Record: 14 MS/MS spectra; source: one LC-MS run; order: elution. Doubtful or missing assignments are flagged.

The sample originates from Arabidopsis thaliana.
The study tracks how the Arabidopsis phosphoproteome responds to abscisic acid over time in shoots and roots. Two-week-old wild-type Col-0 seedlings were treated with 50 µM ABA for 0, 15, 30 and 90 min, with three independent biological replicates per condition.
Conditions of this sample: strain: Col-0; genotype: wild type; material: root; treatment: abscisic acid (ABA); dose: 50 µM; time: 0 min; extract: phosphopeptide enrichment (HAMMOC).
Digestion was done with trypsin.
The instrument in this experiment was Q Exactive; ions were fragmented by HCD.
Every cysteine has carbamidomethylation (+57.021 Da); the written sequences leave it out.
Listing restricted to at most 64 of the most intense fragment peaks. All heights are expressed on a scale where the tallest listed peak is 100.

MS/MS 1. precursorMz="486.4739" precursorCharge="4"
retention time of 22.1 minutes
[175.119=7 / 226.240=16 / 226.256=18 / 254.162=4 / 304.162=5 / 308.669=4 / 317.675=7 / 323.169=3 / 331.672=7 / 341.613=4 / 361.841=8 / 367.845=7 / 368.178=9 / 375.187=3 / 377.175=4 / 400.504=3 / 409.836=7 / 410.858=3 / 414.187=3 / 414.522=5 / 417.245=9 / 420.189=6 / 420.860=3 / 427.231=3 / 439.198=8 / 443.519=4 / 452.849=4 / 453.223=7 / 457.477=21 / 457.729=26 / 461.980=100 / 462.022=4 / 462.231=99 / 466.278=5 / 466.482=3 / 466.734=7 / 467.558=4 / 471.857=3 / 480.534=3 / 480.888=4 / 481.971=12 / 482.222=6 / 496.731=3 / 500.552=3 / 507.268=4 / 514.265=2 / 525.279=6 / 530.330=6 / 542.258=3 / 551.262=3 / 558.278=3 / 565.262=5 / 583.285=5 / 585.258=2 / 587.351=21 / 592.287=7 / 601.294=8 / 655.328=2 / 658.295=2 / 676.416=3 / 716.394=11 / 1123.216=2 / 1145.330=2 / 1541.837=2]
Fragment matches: 175.119 [y(1)]; 304.162 [y(2)]; 417.245 [y(3)]; 530.330 [y(4)]; 587.351 [y(5)]; 716.394 [y(6)]; 427.231 [y(7)++]; 514.265 [y(9)++]; 254.162 [b(2)]; 525.279 [b(5)]; 331.672 [b(6)++]; 375.187 [b(7)++]; 409.836 [b(11)+++]; 452.849 [b(12)+++]; 471.857 [b(13)+++]; 462.231 [y(8)-NH3++]; 592.287 [y(11)-H3PO4++]; 507.268 [b(5)-H2O]; 496.731 [b(10)-H3PO4++]; 565.262 [b(11)-H3PO4++]; 658.295 [b(13)-H3PO4++]; 461.980 [parent-H3PO4++++]; 481.971 [parent-H2O++++]; 482.222 [parent-NH3++++]
Plausible peptides:
  RPPSSHSS(+79.97)SSHEGLLER: 60%
  RPPSSHSS(+79.97)SSHEGLIER: 25%
  RPPSSHS(+79.97)SSSHEGLIER: 5%
Observed mass: 1941.866 Da

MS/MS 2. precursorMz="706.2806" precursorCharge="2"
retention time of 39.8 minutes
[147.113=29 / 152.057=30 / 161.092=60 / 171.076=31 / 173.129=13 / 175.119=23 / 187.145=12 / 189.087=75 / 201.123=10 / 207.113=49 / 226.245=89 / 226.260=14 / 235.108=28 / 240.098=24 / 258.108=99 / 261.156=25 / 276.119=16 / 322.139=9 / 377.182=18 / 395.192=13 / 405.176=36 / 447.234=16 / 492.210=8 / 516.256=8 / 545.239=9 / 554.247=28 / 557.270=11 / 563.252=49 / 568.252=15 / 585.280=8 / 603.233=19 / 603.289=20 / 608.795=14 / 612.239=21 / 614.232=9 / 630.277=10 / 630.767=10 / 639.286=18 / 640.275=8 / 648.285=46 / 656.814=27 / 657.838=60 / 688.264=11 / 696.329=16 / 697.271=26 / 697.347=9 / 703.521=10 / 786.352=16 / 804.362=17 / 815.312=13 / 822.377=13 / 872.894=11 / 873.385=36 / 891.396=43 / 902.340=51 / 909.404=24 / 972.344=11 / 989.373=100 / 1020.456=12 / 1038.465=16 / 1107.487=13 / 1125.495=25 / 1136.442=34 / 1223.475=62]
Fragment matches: 147.113 [y(1)]; 261.156 [y(2)]; 447.234 [y(3)]; 614.232 [y(4)]; 815.312 [y(6)]; 902.340 [y(7)]; 989.373 [y(8)]; 1136.442 [y(9)]; 1223.475 [y(10)]; 612.239 [y(10)++]; 189.087 [b(2)]; 276.119 [b(3)]; 516.256 [y(4)-H3PO4]; 603.289 [y(5)-H3PO4]; 804.362 [y(7)-H3PO4]; 891.396 [y(8)-H3PO4]; 972.344 [y(8)-NH3]; 1038.465 [y(9)-H3PO4]; 1125.495 [y(10)-H3PO4]; 563.252 [y(10)-H3PO4++]; 603.233 [y(10)-H2O++]; 171.076 [b(2)-H2O]; 258.108 [b(3)-H2O]; 405.176 [b(4)-H2O]; 492.210 [b(5)-H2O]; 161.092 [a(2)]; 697.271 [parent-H2O++]; 207.113 [internal-SF-CO]; 235.108 [internal-SF]; 322.139 [internal-SFS]
Plausible peptides:
  STSFSSNSS(+79.97)WNK: 98%
Theoretical neutral mass: 1410.5453 Da; Backbone bonds with an ion: 9 of 11; Observed mass: 1410.547 Da

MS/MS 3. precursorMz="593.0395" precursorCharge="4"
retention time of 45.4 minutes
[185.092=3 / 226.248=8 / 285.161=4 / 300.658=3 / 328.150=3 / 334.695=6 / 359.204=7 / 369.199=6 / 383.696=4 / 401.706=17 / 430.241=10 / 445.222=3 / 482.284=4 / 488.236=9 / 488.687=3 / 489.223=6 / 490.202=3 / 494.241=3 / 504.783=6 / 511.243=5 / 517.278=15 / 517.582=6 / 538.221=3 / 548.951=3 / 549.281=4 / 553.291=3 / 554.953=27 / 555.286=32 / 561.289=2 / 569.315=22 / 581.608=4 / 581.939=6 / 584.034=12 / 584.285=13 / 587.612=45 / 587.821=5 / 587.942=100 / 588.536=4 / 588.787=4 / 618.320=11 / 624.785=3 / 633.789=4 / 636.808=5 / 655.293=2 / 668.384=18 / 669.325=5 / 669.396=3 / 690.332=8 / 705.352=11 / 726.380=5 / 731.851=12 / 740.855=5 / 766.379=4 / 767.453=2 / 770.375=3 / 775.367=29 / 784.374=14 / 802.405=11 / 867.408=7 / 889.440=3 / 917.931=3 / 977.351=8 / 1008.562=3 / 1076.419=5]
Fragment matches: 359.204 [y(3)]; 430.241 [y(4)]; 517.278 [y(5)]; 618.320 [y(6)]; 705.352 [y(7)]; 802.405 [y(8)]; 401.706 [y(8)++]; 889.440 [y(9)]; 445.222 [y(9)++]; 633.789 [b(10)++]; 690.332 [b(11)++]; 740.855 [b(12)++]; 494.241 [b(12)+++]; 784.374 [b(13)++]; 300.658 [y(6)-H2O++]; 489.223 [b(7)-H2O++]; 624.785 [b(10)-H2O++]; 731.851 [b(12)-H2O++]; 775.367 [b(13)-H2O++]; 867.408 [b(15)-H2O++]; 917.931 [b(16)-H2O++]; 588.536 [parent-H2O++++]; 588.787 [parent-NH3++++]
Plausible peptides:
  RRS(+79.97)FDRPPSSLTSPSTSASPR: 40%
  RRSFDRPPS(+79.97)SLTSPSTSASPR: 25%
  RRSFDRPPSS(+79.97)LTSPSTSASPR: 20%
Observed mass: 2368.129 Da

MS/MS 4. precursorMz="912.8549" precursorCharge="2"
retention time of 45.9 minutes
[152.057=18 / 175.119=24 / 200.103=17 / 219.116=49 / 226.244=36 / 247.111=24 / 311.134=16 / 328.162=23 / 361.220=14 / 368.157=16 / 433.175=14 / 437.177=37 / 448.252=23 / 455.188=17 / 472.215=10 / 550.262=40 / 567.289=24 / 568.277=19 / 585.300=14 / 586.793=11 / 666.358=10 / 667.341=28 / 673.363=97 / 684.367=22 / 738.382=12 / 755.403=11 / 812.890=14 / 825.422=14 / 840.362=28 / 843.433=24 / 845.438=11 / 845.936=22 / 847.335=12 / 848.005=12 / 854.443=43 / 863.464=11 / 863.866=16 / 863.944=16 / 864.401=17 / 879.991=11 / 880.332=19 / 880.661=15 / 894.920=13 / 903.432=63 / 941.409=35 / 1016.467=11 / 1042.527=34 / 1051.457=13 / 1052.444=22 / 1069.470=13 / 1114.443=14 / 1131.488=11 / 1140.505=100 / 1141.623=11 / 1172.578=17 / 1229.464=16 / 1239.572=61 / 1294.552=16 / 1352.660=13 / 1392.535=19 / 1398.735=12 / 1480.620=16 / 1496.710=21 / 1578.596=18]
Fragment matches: 175.119 [y(1)]; 1114.443 [y(9)]; 1229.464 [y(10)]; 1392.535 [y(11)]; 1578.596 [y(13)]; 247.111 [b(2)]; 433.175 [b(4)]; 1016.467 [y(9)-H3PO4]; 1131.488 [y(10)-H3PO4]; 1294.552 [y(11)-H3PO4]; 1480.620 [y(13)-H3PO4]; 219.116 [a(2)]; 863.866 [parent-H3PO4++]
Plausible peptides:
  M(+15.99)VGEYDSAENS(+79.97)LEER: 65%
  M(+15.99)VGEYDS(+79.97)AENSLEER: 20%
Observed mass: 1823.695 Da

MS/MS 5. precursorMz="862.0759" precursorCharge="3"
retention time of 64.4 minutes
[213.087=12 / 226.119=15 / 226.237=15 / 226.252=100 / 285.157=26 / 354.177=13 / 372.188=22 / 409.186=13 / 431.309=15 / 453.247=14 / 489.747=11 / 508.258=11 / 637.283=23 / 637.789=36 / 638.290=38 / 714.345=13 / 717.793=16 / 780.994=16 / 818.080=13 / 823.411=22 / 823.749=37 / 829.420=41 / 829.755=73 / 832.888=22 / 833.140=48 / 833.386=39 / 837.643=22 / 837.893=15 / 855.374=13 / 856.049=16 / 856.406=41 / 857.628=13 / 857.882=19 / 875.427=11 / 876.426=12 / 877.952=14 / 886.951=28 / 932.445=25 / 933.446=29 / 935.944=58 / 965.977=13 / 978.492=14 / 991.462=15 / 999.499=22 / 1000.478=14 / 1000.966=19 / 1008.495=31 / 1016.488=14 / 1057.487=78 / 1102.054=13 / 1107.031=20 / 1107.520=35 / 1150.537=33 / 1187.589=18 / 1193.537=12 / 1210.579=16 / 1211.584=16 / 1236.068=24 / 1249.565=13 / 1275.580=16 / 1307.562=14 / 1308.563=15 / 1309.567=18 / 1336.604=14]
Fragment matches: 431.309 [y(3)]; 978.492 [y(8)]; 489.747 [y(8)++]; 717.793 [y(12)++]; 935.944 [y(16)++]; 1057.487 [y(18)++]; 1107.031 [y(19)++]; 1150.537 [y(20)++]; 1236.068 [y(22)++]; 285.157 [b(3)]; 372.188 [b(4)]; 714.345 [b(7)]; 1249.565 [y(11)-H3PO4]; 1336.604 [y(12)-H3PO4]; 886.951 [y(16)-H3PO4++]; 991.462 [y(17)-H2O++]; 1008.495 [y(18)-H3PO4++]; 354.177 [b(4)-H2O]; 453.247 [b(5)-H2O]; 829.420 [parent-H3PO4+++]; 856.406 [parent-NH3+++]; 829.755 [parent-H3PO4+++ isotope]
Plausible peptides:
  IGNSVNEPLLLSSS(+79.97)DSETDDKKR: 45%
  IGNSVNEPLLLSS(+79.97)SDSETDDKKR: 30%
  IGNSVNEPLLLS(+79.97)SSDSETDDKKR: 10%
Observed mass: 2583.206 Da

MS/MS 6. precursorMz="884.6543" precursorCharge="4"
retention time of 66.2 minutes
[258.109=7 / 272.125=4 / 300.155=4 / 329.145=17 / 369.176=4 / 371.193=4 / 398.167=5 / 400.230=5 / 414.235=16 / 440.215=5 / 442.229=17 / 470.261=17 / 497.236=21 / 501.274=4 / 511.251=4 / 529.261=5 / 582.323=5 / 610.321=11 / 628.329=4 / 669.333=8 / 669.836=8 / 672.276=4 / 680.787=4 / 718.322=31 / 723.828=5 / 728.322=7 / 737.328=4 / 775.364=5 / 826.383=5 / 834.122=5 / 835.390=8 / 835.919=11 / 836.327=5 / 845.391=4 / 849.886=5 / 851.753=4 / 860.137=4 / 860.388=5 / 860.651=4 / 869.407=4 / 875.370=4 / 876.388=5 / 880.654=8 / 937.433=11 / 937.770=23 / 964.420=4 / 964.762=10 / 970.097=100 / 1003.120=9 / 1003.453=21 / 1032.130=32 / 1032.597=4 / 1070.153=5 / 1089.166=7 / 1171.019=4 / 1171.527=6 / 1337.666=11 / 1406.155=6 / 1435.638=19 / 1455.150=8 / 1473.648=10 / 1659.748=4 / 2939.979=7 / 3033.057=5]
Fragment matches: 470.261 [y(4)]; 497.236 [y(8)++]; 1435.638 [y(12)]; 718.322 [y(12)++]; 970.097 [y(26)+++]; 1003.120 [y(27)+++]; 1032.130 [y(28)+++]; 272.125 [b(3)]; 329.145 [b(4)]; 442.229 [b(5)]; 529.261 [b(6)]; 628.329 [b(7)]; 1337.666 [y(12)-H3PO4]; 669.333 [y(12)-H3PO4++]; 860.388 [y(15)-NH3++]; 511.251 [b(6)-H2O]; 610.321 [b(7)-H2O]; 937.433 [b(10)-NH3]; 414.235 [a(5)]; 258.109 [internal-AEG]; 300.155 [internal-EGI]; 371.193 [internal-AEGI]; 669.836 [y(12)-H3PO4++ isotope]; 1003.453 [y(27)+++ isotope]
Plausible peptides:
  AAEGISVPDNSQGQSDKDTSIPETDEKVS(+79.97)PPEK: 90%
Theoretical neutral mass: 3534.5887 Da; Backbone bonds with an ion: 8 of 32; Observed mass: 3534.588 Da

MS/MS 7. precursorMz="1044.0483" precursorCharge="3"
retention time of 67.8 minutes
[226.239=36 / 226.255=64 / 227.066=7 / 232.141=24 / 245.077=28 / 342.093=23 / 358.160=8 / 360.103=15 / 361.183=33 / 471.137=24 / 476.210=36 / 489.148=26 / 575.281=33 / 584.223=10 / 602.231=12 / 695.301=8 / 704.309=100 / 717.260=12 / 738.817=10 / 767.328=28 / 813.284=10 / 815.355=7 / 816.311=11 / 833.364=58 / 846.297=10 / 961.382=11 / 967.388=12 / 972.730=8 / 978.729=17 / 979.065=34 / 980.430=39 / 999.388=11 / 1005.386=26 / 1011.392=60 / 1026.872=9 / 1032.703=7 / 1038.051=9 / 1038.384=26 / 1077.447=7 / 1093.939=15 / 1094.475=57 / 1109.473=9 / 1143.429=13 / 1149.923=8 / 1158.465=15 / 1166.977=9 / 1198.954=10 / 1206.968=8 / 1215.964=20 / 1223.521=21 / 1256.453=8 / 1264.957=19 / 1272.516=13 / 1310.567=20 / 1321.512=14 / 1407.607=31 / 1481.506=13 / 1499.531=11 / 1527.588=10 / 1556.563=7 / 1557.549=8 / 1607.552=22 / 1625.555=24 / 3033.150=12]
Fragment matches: 232.141 [y(2)]; 361.183 [y(3)]; 476.210 [y(4)]; 575.281 [y(5)]; 704.309 [y(6)]; 833.364 [y(7)]; 980.430 [y(8)]; 1094.475 [y(9)]; 1223.521 [y(10)]; 1310.567 [y(11)]; 1407.607 [y(12)]; 816.311 [y(14)++]; 1264.957 [y(21)++]; 1321.512 [y(22)++]; 245.077 [b(2)]; 360.103 [b(3)]; 489.148 [b(4)]; 602.231 [b(5)]; 717.260 [b(6)]; 846.297 [b(7)]; 1256.453 [b(10)]; 1499.531 [b(12)]; 1556.563 [b(13)]; 815.355 [y(7)-H2O]; 1077.447 [y(9)-NH3]; 695.301 [y(12)-H2O++]; 1557.549 [y(13)-NH3]; 738.817 [y(13)-H3PO4++]; 767.328 [y(14)-H3PO4++]; 1093.939 [y(19)-H3PO4++]; 1215.964 [y(21)-H3PO4++]; 227.066 [b(2)-H2O]; 342.093 [b(3)-H2O]; 471.137 [b(4)-H2O]; 584.223 [b(5)-H2O]; 1158.465 [b(10)-H3PO4]; 1272.516 [b(11)-H3PO4]; 1481.506 [b(12)-H2O]; 1625.555 [b(14)-H3PO4]; 813.284 [b(14)-H3PO4++]; 1026.872 [b(18)-H3PO4++]; 1011.392 [parent-H3PO4+++]; 1038.051 [parent-H2O+++]; 1038.384 [parent-NH3+++]; 358.160 [internal-DEL]
Plausible peptides:
  EDDELDESRS(+79.97)NEGS(+79.97)PSENFEEVDEGR: 50%
  EDDELDES(+79.97)RSNEGS(+79.97)PSENFEEVDEGR: 40%
  EDDELDES(+79.97)RS(+79.97)NEGSPSENFEEVDEGR: 5%
Observed mass: 3129.123 Da

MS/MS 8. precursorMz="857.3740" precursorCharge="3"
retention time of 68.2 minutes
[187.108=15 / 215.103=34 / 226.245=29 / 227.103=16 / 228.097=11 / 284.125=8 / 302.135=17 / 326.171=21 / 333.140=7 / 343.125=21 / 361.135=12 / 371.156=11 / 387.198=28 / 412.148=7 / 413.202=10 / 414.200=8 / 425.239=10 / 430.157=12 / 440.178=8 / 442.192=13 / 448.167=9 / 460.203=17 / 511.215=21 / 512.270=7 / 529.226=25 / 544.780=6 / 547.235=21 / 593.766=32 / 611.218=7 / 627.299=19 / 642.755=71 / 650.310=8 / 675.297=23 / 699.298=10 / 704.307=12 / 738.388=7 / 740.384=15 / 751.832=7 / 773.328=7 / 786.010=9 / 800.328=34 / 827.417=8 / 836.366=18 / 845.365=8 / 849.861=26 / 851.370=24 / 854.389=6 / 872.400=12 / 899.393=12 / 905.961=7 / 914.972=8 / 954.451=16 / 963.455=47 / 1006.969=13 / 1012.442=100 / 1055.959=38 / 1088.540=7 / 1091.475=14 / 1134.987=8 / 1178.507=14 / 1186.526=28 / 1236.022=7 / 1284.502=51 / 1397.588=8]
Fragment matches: 387.198 [y(3)]; 611.218 [y(5)]; 836.366 [y(7)]; 1284.502 [y(11)]; 642.755 [y(11)++]; 1397.588 [y(12)]; 699.298 [y(12)++]; 800.328 [y(14)++]; 849.861 [y(15)++]; 899.393 [y(16)++]; 1012.442 [y(18)++]; 1055.959 [y(19)++]; 1091.475 [y(20)++]; 1134.987 [y(21)++]; 1178.507 [y(22)++]; 786.010 [y(22)+++]; 1236.022 [y(23)++]; 215.103 [b(2)]; 302.135 [b(3)]; 460.203 [b(5)]; 547.235 [b(6)]; 773.328 [b(8)]; 872.400 [b(9)]; 738.388 [y(7)-H3PO4]; 1186.526 [y(11)-H3PO4]; 593.766 [y(11)-H3PO4++]; 650.310 [y(12)-H3PO4++]; 963.455 [y(18)-H3PO4++]; 1006.969 [y(19)-H3PO4++]; 284.125 [b(3)-H2O]; 371.156 [b(4)-H2O]; 442.192 [b(5)-H2O]; 529.226 [b(6)-H2O]; 854.389 [b(9)-H2O]; 187.108 [a(2)]; 851.370 [parent-H2O+++]; 227.103 [internal-PE]; 326.171 [internal-PEV]; 333.140 [internal-SSAS]; 361.135 [internal-DSSA]; 413.202 [internal-SPEV]; 425.239 [internal-PEVV]; 512.270 [internal-PEVVS]; 627.299 [internal-PEVVSD]
Plausible peptides:
  VDSSASPEVVSDLPPSS(+79.97)PKGS(+79.97)PDR: 85%
  VDSSASPEVVSDLPPS(+79.97)SPKGS(+79.97)PDR: 15%
Theoretical neutral mass: 2569.0986 Da; Backbone bonds with an ion: 14 of 23; Observed mass: 2569.100 Da

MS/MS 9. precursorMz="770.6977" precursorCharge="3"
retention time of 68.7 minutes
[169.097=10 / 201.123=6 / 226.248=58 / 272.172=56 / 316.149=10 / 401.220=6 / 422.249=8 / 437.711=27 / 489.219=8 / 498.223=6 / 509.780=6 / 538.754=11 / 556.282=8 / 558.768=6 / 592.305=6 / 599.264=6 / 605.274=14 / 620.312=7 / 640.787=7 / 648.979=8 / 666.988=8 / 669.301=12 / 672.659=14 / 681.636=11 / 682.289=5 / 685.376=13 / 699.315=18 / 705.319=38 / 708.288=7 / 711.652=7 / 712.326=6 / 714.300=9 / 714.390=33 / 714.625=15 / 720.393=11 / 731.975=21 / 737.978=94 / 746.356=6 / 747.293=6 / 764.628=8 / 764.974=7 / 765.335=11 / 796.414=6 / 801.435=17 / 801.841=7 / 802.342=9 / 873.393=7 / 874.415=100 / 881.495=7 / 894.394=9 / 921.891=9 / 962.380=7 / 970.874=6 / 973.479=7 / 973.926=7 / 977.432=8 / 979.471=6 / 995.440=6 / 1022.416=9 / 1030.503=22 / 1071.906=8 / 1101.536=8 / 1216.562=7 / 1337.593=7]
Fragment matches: 874.415 [y(8)]; 437.711 [y(8)++]; 973.479 [y(9)]; 1030.503 [y(10)]; 1101.536 [y(11)]; 1216.562 [y(12)]; 894.394 [b(8)]; 995.440 [b(9)]; 498.223 [b(9)++]; 605.274 [b(11)++]; 640.787 [b(12)++]; 1337.593 [b(13)]; 669.301 [b(13)++]; 796.414 [b(8)-H3PO4]; 977.432 [b(9)-H2O]; 489.219 [b(9)-H2O++]; 538.754 [b(10)-H2O++]; 556.282 [b(11)-H3PO4++]; 620.312 [b(13)-H3PO4++]; 316.149 [internal-ESV]; 599.264 [internal-PDESAV]
Plausible peptides:
  S(+79.97)PSKESVVTVDAGVPDESAVEK: 80%
  SPSKES(+79.97)VVTVDAGVPDESAVEK: 5%
Observed mass: 2309.071 Da

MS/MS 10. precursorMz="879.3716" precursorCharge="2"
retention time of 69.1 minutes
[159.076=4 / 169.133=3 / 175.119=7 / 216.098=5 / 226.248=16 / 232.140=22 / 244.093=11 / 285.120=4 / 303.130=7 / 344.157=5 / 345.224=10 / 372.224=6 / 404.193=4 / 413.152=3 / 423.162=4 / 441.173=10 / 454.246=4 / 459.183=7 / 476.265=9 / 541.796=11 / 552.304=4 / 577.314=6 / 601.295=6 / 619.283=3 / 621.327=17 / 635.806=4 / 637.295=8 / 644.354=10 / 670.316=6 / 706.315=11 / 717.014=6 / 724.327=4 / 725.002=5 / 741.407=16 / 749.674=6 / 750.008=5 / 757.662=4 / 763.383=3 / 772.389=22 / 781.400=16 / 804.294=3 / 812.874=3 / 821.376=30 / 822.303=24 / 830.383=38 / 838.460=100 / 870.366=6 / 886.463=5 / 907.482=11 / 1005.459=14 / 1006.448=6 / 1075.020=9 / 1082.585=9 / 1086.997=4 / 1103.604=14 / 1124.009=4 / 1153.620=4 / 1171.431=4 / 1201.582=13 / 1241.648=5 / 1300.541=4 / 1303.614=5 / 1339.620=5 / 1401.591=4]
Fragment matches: 175.119 [y(1)]; 232.140 [y(2)]; 345.224 [y(3)]; 476.265 [y(4)]; 644.354 [y(6)]; 741.407 [y(7)]; 838.460 [y(8)]; 1005.459 [y(9)]; 1201.582 [y(11)]; 601.295 [y(11)++]; 159.076 [b(2)]; 216.098 [b(3)]; 303.130 [b(4)]; 907.482 [y(9)-H3PO4]; 454.246 [y(9)-H3PO4++]; 1103.604 [y(11)-H3PO4]; 552.304 [y(11)-H3PO4++]; 635.806 [y(12)-H3PO4++]; 285.120 [b(4)-H2O]; 459.183 [b(6)-H3PO4]; 822.303 [b(9)-H3PO4]; 830.383 [parent-H3PO4++]; 870.366 [parent-H2O++]
Plausible peptides:
  TGGSSS(+79.97)PVS(+79.97)PPPAMIGR: 90%
  TGGSS(+79.97)SPVS(+79.97)PPPAMIGR: 5%
Theoretical neutral mass: 1756.7257 Da; Backbone bonds with an ion: 12 of 16; Observed mass: 1756.729 Da

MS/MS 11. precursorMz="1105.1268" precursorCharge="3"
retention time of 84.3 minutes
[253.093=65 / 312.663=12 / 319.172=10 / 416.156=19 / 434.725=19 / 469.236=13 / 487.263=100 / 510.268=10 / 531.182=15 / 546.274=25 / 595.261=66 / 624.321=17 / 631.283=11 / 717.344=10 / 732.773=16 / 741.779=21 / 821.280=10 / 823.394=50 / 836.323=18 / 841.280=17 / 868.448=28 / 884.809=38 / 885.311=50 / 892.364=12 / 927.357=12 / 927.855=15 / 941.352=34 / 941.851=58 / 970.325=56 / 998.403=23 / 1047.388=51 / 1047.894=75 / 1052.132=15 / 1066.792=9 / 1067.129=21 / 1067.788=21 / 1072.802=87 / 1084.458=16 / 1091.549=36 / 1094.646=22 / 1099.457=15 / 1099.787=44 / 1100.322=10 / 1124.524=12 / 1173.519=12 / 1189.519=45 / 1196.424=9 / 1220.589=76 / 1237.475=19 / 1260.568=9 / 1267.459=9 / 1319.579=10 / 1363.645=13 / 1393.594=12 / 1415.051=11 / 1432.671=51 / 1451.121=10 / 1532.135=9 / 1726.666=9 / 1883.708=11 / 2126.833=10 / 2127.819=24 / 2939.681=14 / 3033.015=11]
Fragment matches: 510.268 [y(4)]; 823.394 [y(7)]; 1220.589 [y(11)]; 1432.671 [y(13)]; 884.809 [b(13)++]; 941.352 [b(14)++]; 1047.388 [b(16)++]; 892.364 [b(14)-H3PO4++]; 998.403 [b(16)-H3PO4++]; 1237.475 [b(20)-NH3++]; 1099.457 [parent-NH3+++]; 885.311 [b(13)++ isotope]; 941.851 [b(14)++ isotope]; 1047.894 [b(16)++ isotope]; 1099.787 [parent-NH3+++ isotope]
Plausible peptides:
  (-17.03)-QRS(+79.97)EERCDEEEEQLPDPNSVPTDFTSR: 60%
Observed mass: 3312.359 Da

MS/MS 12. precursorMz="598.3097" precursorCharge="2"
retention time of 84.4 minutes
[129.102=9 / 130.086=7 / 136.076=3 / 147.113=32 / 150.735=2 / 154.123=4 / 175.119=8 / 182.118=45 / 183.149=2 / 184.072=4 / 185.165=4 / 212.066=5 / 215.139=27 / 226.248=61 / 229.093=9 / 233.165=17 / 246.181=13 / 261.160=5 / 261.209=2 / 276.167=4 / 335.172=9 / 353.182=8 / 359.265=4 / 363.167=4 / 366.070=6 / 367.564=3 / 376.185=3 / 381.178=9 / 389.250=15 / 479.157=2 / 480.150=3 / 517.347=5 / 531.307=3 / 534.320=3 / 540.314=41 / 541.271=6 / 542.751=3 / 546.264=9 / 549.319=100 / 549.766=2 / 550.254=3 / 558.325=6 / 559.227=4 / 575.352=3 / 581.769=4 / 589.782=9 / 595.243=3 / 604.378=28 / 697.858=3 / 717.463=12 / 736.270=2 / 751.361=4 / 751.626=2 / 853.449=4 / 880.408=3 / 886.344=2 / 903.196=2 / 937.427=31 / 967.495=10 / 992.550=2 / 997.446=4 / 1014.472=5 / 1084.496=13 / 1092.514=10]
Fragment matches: 175.119 [y(1)]; 276.167 [y(2)]; 389.250 [y(3)]; 517.347 [y(4)]; 604.378 [y(5)]; 717.463 [y(6)]; 366.070 [b(3)]; 479.157 [b(4)]; 381.178 [b(4)-H3PO4]; 549.319 [parent-H3PO4++]
Plausible peptides:
  (-17.03)-QS(+79.97)SLLSKLTR: 50%
  (-17.03)-QSS(+79.97)LLSKLTR: 45%
Observed mass: 1194.605 Da
Probably mixed in: IFGEDFLNDK, 2+, precursor 599.30. Ions: 147.113 [y(1)]; 261.160 [b(2)]; 376.185 [y(3)]; 751.361 [y(6)]; 880.408 [y(7)]; 937.427 [y(8)]; 1084.496 [y(9)]

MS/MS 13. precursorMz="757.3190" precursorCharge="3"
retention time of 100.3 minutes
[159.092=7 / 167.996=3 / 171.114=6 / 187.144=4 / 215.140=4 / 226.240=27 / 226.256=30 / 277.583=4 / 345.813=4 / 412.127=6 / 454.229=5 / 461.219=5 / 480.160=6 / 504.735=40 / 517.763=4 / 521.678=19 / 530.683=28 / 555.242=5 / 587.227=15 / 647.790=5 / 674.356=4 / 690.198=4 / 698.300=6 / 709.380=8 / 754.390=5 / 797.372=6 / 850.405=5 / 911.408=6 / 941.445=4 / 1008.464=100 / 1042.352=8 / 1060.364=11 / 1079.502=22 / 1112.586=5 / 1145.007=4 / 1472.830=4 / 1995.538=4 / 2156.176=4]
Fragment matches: 454.229 [y(4)]; 698.300 [y(6)]; 797.372 [y(7)]; 911.408 [y(8)]; 1008.464 [y(9)]; 504.735 [y(9)++]; 1079.502 [y(10)]; 690.198 [b(5)]; 1060.364 [b(8)-H2O]; 187.144 [internal-TL-CO]; 215.140 [internal-TL]; 555.242 [internal-PNVED]; 159.092 [immonium W]
Plausible peptides:
  QCSAY(+79.97)WTTLAPNVEDYSGK: 60%
  QCS(+79.97)AYWTTLAPNVEDYSGK: 25%
Observed mass: 2268.935 Da

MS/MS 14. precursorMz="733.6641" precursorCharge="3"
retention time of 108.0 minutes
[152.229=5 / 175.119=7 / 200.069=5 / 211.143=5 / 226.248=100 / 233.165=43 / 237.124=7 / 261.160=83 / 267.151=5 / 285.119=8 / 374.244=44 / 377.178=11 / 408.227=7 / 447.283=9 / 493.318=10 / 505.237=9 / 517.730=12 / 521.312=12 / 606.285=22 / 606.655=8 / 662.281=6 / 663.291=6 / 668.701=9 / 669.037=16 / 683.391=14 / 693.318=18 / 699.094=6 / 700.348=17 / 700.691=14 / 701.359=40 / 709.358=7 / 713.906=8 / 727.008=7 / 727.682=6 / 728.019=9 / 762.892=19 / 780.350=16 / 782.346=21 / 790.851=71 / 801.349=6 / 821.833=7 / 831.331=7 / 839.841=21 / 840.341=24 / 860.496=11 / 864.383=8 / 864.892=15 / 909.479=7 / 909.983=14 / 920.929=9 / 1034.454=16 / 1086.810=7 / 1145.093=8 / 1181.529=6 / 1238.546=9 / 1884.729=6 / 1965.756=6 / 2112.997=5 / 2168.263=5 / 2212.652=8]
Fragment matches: 175.119 [y(1)]; 377.178 [y(3)]; 505.237 [y(4)]; 606.285 [y(5)]; 693.318 [y(6)]; 780.350 [y(7)]; 839.841 [y(16)++]; 261.160 [b(2)]; 374.244 [b(3)]; 521.312 [b(4)]; 1034.454 [y(10)-H3PO4]; 517.730 [y(10)-H3PO4++]; 1181.529 [y(11)-H3PO4]; 1238.546 [y(12)-H3PO4]; 663.291 [y(13)-H3PO4++]; 790.851 [y(16)-H3PO4++]; 831.331 [y(16)-NH3++]; 864.383 [y(17)-H3PO4++]; 920.929 [y(18)-H3PO4++]; 233.165 [a(2)]; 493.318 [a(4)]; 408.227 [internal-FLF]; 840.341 [y(16)++ isotope]; 864.892 [y(17)-H3PO4++ isotope]
Plausible peptides:
  LFLFPASSGFGS(+79.97)QSSTQSDR: 98%
Theoretical neutral mass: 2197.9681 Da; Backbone bonds with an ion: 9 of 19; Observed mass: 2197.970 Da